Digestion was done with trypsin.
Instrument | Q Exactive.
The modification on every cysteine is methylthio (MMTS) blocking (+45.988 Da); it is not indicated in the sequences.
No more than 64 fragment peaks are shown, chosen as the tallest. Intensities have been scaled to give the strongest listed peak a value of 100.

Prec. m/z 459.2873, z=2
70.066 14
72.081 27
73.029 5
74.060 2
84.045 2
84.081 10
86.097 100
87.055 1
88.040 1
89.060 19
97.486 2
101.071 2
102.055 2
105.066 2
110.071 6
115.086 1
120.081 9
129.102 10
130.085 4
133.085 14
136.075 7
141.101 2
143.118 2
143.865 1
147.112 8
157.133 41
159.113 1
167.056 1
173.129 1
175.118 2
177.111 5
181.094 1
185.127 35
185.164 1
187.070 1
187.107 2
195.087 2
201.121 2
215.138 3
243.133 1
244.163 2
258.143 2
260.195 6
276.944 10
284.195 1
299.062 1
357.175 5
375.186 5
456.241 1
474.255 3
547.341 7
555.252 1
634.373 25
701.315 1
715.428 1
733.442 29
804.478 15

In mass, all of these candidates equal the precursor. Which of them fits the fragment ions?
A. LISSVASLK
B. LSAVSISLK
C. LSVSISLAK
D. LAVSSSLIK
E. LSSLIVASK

LAVSSSLIK (D).

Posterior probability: 99%
Peak identities: 72.081 = immonium V; 84.081 = immonium K-17; 86.097 = immonium L/I; 129.102 = y1-18; 130.085 = y1-17; 147.112 = y1; 157.133 = a2; 159.113 = int VS-28; 173.129 = int SL-28; 185.127 = b2; 187.107 = int VS; 201.121 = int SL; 258.143 = int AVS; 260.195 = y2; 284.195 = b3; 375.186 = int SSSL; 547.341 = y5; 634.373 = y6; 715.428 = y7-18; 733.442 = y7; 804.478 = y8